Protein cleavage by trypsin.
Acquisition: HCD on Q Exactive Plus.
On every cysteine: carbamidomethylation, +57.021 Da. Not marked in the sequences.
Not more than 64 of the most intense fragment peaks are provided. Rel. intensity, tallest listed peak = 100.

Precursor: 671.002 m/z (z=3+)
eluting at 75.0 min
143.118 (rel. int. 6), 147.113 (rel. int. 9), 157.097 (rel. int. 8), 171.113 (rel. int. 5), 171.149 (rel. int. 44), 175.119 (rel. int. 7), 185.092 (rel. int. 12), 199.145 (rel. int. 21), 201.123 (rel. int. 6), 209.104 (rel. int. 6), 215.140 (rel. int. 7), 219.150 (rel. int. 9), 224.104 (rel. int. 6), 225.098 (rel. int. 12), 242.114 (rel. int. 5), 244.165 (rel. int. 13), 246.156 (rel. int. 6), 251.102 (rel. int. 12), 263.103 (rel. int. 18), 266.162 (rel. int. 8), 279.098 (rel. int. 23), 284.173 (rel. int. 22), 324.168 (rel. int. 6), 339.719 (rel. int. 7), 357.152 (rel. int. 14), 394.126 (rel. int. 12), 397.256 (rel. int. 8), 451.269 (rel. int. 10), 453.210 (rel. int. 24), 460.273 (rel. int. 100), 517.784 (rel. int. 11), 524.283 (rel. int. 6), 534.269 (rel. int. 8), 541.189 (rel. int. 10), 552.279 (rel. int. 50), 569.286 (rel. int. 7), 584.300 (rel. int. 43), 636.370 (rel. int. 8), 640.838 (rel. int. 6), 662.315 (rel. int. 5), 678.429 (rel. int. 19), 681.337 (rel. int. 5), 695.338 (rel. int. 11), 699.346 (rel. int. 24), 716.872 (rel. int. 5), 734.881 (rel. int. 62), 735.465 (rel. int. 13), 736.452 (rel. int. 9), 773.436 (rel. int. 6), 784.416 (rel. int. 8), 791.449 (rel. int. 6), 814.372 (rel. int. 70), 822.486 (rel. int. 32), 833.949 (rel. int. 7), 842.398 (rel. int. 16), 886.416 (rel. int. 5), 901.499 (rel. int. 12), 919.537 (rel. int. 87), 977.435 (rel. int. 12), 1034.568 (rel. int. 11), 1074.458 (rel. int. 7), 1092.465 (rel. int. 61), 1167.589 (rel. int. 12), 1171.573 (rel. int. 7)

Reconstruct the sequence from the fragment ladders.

The precursor is at m/z 671.002, its charge is 3+, and its neutral mass is 2009.984 Da.

y ladder, read from the C-terminal end, beginning with water plus a proton (19.018):
y1 147.113: +128.095 = K
y2 284.173: +137.060 = H
y3 397.256: +113.083 = L/I
y 678.429: +281.173 = a stretch of undetermined residues
y 822.486: +144.057 = possibly G + S
y 919.537: +97.051 = P
y 1034.568: +115.031 = D
MH+ minus the last y ion: 976.42 = a stretch of undetermined residues

b ladder from the N-terminus, baseline proton = 1.007:
b2 225.098: +224.091 = possibly H + S
b3 324.168: +99.070 = V
b4 453.210: +129.042 = E
b5 552.279: +99.069 = V
b6 699.346: +147.067 = F
b7 814.372: +115.026 = D
b8 977.435: +163.063 = Y
b9 1092.465: +115.030 = D

These steps get as far as [gap 224.091]VEVFDYDP[gap 144.057][gap 281.173]LHK, leaving the gaps open. I and L are not distinguished.

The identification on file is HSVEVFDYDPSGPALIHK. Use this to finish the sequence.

224.091 = HS (calculated 224.091)
144.057 = SG (calculated 144.053)
281.173 = PAL (calculated 281.174)
The peptide's calculated mass is 2009.985 Da.

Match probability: 99%
Assignments: y1 (147.113); y2 (284.173); y3 (397.256); y6 (678.429); y6^2 (339.719); y8 (822.486); y9 (919.537); y9^2 (460.273); y10 (1034.568); y10^2 (517.784); b2 (225.098); b3 (324.168); b4 (453.210); b5 (552.279); b6 (699.346); b7 (814.372); b8 (977.435); b9 (1092.465); y2-H2O (266.162); y9-H2O^2 (451.269); b5-H2O (534.269); b6-H2O (681.337); b9-H2O (1074.458); a5 (524.283); int(PS-CO) (157.097); int(PS) (185.092); int(PSG-H2O) (224.104); int(PSG) (242.114); int(DY-CO) (251.102); int(FD) (263.103); int(DY) (279.098); int(DYD) (394.126)